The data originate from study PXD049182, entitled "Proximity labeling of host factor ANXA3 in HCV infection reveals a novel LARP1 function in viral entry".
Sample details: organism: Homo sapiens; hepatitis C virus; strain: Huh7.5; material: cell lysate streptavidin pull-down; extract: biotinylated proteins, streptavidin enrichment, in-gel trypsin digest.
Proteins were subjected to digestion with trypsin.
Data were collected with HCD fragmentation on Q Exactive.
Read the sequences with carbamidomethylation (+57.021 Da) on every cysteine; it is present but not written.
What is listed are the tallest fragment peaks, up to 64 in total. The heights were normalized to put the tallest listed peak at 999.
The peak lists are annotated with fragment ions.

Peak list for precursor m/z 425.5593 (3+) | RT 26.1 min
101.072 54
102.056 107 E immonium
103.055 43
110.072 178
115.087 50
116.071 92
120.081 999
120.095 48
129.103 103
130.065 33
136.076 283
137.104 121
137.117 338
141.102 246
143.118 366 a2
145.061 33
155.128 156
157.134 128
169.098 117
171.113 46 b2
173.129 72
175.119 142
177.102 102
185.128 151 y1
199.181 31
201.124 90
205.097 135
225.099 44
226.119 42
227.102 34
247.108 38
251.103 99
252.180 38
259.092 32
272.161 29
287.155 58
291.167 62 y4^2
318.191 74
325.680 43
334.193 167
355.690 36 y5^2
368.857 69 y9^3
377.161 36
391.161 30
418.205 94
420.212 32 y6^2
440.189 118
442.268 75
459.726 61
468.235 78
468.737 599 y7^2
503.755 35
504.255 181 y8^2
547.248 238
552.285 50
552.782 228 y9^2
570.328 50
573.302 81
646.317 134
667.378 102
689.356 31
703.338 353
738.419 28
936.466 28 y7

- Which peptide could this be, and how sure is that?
  GIPAPEEER[+10.0083]TR[+10.0083]
Certainty: secure